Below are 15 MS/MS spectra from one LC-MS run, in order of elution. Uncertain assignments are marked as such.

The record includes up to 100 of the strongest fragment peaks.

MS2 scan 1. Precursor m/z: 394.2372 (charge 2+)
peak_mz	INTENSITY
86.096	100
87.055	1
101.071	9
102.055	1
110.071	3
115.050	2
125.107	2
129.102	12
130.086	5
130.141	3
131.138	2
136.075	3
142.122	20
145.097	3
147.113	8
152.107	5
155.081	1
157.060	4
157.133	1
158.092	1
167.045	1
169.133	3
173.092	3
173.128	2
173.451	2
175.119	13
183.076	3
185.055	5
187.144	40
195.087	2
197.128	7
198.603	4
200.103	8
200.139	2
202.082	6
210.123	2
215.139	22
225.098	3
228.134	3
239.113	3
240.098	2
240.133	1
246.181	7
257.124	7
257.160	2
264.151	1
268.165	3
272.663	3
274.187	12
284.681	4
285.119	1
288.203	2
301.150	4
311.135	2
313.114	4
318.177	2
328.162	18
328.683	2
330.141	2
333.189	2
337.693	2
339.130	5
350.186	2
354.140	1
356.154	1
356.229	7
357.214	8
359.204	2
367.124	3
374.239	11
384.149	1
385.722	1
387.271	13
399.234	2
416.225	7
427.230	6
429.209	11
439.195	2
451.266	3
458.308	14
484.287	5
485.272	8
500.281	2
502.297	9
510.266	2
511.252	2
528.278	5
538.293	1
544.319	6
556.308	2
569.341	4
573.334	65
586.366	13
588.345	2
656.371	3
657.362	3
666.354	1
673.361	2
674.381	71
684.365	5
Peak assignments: 86.096 = immonium L/I; 101.071 = immonium Q; 129.102 = y1-H2O; 130.086 = y1-NH3; 145.097 = internal TA-CO; 147.113 = y1; 155.081 = internal TA-H2O; 173.092 = internal TA; 187.144 = a2; 197.128 = b2-H2O; 200.103 = internal AQ; 200.139 = internal QV-CO; 215.139 = b2; 228.134 = internal QV; 246.181 = y2; 257.124 = internal QQ; 268.165 = b3-H2O; 301.150 = internal TAQ; 328.162 = internal AQQ; 337.693 = y6(2+); 356.229 = y3-H2O; 357.214 = y3-NH3; 374.239 = y3; 385.722 = precursor-NH3(2+); 427.230 = internal AQQV; 429.209 = internal TAQQ; 484.287 = y4-H2O; 485.272 = y4-NH3; 502.297 = y4; 556.308 = y5-NH3; 573.334 = y5; 656.371 = y6-H2O; 657.362 = y6-NH3; 674.381 = y6
Match: ITAQQVK 95%
Monoisotopic mass: 786.4600 Da | Bonds covered: 6 of 6 | From protein: Beta-eliminating lyase (CLOSTASPAR_04314, C0D4W8)

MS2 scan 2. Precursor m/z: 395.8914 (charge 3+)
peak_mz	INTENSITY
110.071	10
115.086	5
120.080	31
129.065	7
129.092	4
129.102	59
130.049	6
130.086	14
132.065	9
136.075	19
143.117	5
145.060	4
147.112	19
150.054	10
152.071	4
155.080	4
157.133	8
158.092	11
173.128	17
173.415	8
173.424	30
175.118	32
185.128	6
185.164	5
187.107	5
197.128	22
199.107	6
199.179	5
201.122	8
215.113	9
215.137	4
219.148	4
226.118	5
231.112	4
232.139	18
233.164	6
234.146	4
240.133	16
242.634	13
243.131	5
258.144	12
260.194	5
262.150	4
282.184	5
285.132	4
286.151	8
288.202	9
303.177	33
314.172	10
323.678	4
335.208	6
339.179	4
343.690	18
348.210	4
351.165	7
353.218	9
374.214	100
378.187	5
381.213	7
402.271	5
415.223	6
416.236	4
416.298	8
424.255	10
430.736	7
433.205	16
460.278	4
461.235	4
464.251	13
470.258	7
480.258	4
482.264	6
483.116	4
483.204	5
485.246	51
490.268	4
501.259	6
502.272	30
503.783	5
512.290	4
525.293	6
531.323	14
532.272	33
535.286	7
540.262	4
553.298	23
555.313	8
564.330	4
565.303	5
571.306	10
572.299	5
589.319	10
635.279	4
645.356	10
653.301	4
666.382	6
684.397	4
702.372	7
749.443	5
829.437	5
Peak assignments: 158.092 = y1-NH3; 175.118 = y1; 215.113 = y2-NH3; 232.139 = y2; 240.133 = b2-H2O; 258.144 = b2; 286.151 = y3-NH3; 303.177 = y3; 314.172 = internal LAE; 353.218 = b3-H2O; 374.214 = y4; 424.255 = b4-H2O; 485.246 = y5-NH3; 502.272 = y5; 553.298 = b5-H2O; 571.306 = b5; 666.382 = b6-H2O; 684.397 = b6
Match: EKLAELQAAGR 99%
Monoisotopic mass: 1184.6513 Da | Bonds covered: 7 of 10 | From protein: Lysine--tRNA ligase (lysS, C0D2S7)

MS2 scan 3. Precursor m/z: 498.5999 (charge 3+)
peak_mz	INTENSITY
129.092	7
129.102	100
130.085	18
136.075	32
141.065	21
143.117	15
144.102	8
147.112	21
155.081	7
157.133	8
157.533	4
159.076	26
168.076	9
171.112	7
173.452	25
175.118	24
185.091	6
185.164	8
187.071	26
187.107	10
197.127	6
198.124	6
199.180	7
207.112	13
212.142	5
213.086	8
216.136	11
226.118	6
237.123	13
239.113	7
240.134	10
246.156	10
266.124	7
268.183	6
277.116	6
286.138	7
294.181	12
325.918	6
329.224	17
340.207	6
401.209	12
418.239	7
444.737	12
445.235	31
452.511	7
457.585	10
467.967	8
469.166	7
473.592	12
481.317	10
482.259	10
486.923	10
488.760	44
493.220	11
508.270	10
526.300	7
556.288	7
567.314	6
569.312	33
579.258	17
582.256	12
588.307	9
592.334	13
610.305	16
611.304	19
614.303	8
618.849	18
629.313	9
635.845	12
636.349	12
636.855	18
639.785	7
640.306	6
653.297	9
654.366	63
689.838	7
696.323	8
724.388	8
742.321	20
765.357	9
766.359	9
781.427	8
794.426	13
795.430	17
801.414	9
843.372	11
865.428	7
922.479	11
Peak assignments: 129.102 = y1-H2O; 130.085 = y1-NH3; 147.112 = y1; 159.076 = a2; 187.071 = b2; 268.183 = y4(2+); 294.181 = y2; 569.312 = y9(2+); 618.849 = y10(2+); 654.366 = y11(2+); 922.479 = y7
Match: GEAVSKEEELKFK 90%
Monoisotopic mass: 1492.7773 Da | Bonds covered: 7 of 12 | From protein: Uronate isomerase (uxaC, A0A3E2VL55)

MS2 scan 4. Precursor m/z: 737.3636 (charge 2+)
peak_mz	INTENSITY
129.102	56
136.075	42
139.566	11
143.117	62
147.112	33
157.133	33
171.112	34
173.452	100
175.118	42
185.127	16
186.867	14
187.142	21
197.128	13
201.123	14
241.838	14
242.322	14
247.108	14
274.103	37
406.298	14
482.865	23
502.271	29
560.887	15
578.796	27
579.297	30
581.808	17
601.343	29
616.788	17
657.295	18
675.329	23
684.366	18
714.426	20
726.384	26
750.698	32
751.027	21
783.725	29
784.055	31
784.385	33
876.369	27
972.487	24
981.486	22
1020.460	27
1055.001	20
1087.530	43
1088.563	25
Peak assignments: 175.118 = y1; 274.103 = b3; 502.271 = y4; 601.343 = y5; 714.426 = y6; 1087.530 = y9
Match: SGEIDEELVQAQR 90%
Monoisotopic mass: 1472.7107 Da | Bonds covered: 6 of 12 | From protein: Ribosomal RNA small subunit methyltransferase G (rsmG, A0AA41FHC8)

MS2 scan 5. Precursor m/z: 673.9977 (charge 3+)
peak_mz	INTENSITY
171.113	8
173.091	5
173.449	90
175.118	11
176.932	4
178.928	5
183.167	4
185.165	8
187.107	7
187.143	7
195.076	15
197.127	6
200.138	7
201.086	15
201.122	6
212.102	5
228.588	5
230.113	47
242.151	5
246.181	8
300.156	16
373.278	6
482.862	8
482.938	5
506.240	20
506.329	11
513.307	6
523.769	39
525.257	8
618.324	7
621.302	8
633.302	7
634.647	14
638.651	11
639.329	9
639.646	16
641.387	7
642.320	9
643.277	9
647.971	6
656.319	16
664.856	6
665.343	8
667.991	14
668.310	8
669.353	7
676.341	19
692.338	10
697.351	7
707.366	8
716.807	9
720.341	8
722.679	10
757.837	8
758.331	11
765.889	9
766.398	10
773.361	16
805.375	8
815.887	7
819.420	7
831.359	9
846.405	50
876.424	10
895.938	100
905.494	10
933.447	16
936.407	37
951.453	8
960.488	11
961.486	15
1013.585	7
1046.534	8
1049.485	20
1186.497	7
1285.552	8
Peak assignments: 212.102 = b2-H2O; 230.113 = b2; 246.181 = y2; 506.329 = y4; 618.324 = y10(2+); 667.991 = precursor-H2O(3+); 668.310 = precursor-NH3(3+); 757.837 = b13(2+); 765.889 = y13(2+); 766.398 = y13(2+)+i; 831.359 = b14(2+); 846.405 = y14(2+); 895.938 = y15(2+); 951.453 = y16-NH3(2+); 960.488 = y8-H2O; 961.486 = y8-NH3
Match: TQVC[+58.0055]ASHTREDIDFIVK 85%; none of these 15%

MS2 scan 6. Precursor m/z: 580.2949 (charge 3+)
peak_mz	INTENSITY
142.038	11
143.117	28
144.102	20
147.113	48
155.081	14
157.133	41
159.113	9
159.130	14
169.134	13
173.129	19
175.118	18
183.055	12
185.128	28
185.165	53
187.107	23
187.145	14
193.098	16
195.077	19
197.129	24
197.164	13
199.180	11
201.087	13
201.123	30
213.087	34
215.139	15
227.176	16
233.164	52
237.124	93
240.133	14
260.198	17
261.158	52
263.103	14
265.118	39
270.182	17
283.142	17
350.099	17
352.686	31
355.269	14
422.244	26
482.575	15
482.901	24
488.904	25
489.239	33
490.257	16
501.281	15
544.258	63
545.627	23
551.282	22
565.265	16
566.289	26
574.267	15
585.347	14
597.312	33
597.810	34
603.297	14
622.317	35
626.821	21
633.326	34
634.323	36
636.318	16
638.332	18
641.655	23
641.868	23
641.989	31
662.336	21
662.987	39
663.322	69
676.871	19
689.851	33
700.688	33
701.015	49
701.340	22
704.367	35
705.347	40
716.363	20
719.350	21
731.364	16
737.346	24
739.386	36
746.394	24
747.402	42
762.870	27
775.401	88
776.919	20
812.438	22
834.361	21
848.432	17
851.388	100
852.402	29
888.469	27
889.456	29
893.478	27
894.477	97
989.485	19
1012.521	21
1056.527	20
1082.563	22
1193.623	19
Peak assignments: 147.113 = y1; 169.134 = b3-H2O(2+); 201.123 = y2-NH3; 352.686 = b6(2+); 355.269 = b3; 422.244 = y4; 551.282 = y5; 622.317 = y6; 704.367 = b6; 737.346 = y7; 747.402 = a7; 775.401 = b7; 834.361 = y8-NH3; 851.388 = y8
Match: KILSDM(+15.99)AINDAEGFAK 98%
Monoisotopic mass: 1737.8607 Da | Bonds covered: 9 of 15 | From protein: Large ribosomal subunit protein bL20 (rplT, A0ABV1DCA1)

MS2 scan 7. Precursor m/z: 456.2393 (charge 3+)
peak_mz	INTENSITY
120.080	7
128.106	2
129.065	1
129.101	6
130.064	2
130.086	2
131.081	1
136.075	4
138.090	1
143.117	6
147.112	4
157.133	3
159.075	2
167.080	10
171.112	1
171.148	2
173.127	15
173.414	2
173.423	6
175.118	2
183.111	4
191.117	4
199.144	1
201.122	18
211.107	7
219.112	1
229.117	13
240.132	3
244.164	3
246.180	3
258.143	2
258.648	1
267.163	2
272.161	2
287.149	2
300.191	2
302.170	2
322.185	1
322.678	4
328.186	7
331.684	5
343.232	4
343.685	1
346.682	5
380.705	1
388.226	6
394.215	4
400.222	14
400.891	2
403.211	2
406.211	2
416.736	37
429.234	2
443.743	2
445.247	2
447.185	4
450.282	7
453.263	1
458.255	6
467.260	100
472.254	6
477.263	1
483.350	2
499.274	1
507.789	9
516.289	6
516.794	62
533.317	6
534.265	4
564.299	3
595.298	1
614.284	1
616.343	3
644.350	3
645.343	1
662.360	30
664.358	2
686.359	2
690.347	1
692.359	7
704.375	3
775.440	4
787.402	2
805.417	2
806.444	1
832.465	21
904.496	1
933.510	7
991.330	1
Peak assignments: no assignments
Match: no confident match

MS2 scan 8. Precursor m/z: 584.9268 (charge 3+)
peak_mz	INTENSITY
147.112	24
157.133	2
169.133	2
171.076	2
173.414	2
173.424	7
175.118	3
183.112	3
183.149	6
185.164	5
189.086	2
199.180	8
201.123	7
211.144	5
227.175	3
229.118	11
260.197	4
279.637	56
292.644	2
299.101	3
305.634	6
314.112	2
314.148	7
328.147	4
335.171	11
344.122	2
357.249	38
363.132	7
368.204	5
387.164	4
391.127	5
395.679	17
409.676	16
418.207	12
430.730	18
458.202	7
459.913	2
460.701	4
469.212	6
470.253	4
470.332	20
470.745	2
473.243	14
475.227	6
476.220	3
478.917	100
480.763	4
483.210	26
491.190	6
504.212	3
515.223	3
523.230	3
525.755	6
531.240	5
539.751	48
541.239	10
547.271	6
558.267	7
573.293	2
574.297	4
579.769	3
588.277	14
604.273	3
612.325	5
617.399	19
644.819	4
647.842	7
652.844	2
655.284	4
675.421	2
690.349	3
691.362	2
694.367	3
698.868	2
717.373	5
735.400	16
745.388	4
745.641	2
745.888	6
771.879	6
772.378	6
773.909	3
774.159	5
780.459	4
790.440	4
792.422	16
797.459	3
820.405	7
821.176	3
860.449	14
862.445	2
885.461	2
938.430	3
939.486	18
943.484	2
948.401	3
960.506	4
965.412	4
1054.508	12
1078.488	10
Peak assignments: no assignments
Match: unidentified

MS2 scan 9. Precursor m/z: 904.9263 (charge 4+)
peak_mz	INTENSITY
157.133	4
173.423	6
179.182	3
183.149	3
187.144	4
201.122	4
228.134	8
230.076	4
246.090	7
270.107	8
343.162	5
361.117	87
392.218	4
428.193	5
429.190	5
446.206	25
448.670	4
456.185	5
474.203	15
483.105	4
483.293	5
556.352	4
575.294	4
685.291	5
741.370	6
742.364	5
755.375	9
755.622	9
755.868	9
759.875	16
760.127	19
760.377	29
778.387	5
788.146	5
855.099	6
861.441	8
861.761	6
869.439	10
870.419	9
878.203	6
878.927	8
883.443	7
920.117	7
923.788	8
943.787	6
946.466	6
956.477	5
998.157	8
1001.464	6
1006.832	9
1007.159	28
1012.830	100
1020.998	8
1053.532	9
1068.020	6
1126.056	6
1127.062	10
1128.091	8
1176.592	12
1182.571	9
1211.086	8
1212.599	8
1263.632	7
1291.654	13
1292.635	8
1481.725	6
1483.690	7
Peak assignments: no assignments
Match: not identified

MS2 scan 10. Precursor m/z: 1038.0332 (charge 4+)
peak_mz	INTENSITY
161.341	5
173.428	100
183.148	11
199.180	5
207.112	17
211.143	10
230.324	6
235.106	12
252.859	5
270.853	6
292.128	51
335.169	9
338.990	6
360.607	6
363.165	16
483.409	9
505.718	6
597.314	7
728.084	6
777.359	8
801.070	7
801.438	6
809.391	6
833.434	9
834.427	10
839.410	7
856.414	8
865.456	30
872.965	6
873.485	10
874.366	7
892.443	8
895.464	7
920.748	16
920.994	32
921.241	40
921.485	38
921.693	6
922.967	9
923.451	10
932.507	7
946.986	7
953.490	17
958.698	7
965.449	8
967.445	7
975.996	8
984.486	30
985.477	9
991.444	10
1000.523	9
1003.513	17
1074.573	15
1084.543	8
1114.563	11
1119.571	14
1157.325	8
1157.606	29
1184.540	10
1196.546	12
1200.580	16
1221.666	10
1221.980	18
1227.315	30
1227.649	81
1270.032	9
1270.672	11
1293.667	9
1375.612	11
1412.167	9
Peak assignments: no assignments
Match: no confident match

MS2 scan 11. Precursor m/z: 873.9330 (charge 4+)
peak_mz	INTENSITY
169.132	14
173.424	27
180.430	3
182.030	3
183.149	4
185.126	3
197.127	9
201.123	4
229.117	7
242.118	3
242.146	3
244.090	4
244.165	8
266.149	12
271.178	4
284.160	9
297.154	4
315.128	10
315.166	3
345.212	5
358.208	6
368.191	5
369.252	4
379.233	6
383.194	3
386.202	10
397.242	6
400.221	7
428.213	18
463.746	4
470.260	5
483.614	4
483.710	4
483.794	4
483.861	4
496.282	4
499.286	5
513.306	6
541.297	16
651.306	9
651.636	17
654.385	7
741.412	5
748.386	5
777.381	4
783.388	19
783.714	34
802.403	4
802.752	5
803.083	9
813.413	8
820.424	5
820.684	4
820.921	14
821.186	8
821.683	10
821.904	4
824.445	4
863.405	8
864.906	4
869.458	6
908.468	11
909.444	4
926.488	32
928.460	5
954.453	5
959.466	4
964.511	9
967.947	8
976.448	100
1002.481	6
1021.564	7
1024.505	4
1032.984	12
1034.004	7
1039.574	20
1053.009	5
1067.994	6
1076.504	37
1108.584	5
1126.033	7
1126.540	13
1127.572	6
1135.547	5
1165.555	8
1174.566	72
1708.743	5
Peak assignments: no assignments
Match: none found

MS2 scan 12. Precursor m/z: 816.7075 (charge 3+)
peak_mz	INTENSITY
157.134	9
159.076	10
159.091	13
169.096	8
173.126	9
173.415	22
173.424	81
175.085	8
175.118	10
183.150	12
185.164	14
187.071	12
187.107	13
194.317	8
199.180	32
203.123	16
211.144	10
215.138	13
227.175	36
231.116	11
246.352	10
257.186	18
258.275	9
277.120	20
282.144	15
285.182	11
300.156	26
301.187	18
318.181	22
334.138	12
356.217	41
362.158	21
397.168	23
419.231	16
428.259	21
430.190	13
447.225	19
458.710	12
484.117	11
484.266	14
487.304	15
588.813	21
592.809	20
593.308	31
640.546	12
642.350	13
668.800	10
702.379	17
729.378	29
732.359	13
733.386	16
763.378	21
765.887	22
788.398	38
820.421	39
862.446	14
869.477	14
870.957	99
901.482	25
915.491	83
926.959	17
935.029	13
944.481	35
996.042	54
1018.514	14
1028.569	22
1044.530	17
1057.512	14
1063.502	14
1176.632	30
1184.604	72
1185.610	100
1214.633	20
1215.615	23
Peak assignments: no assignments
Match: none found

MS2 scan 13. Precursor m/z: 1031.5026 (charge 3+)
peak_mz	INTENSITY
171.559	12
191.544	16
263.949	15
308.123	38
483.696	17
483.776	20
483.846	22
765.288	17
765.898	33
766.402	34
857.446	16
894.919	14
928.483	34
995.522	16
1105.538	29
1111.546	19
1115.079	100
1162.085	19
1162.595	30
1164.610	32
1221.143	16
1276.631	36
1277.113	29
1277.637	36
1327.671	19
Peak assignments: no assignments
Match: unknown

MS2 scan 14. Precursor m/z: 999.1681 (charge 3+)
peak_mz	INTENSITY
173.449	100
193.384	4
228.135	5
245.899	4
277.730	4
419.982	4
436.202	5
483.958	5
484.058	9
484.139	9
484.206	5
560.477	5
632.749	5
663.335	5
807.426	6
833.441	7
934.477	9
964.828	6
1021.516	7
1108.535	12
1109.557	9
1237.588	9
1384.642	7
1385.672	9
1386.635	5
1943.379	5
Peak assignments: 436.202 = y4; 663.335 = y6; 833.441 = y8; 934.477 = y9; 1021.516 = y10; 1108.535 = y11; 1237.588 = y12; 1384.642 = y13
Match: C[+58.0055]KVLEIDGGNALVQLFESSTGINLDSSK 90%
From protein: V-type ATP synthase beta chain (atpB, C0DAB5)

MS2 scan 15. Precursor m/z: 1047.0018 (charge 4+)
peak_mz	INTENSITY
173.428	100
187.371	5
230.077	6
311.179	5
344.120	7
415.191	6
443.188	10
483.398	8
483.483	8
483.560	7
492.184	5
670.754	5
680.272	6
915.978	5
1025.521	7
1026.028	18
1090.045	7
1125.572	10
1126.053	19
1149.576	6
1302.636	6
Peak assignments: 230.077 = b2; 344.120 = b3; 415.191 = a4; 443.188 = b4; 1025.521 = y19(2+); 1090.045 = y20(2+)
Match: DNNVPTFGYDANSDAVAAIAEGYGGTISQHADVQAYLTLR 60%; none of these 40%

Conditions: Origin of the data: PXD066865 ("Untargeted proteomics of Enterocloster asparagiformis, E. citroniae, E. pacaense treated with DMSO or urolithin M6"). Anaerobic cultures treated 4 h with 50 µM urolithin M6 or DMSO; cells pelleted, PBS-washed, sonicated in Tris/NaCl lysis buffer with protease inhibitors; soluble proteins analysed by untargeted LC-MS/MS on an Orbitrap Fusion. The sample: material: cell lysate; treatment: vehicle (DMSO); time: 4 h. For digestion, trypsin was used. Acquired on Orbitrap Fusion.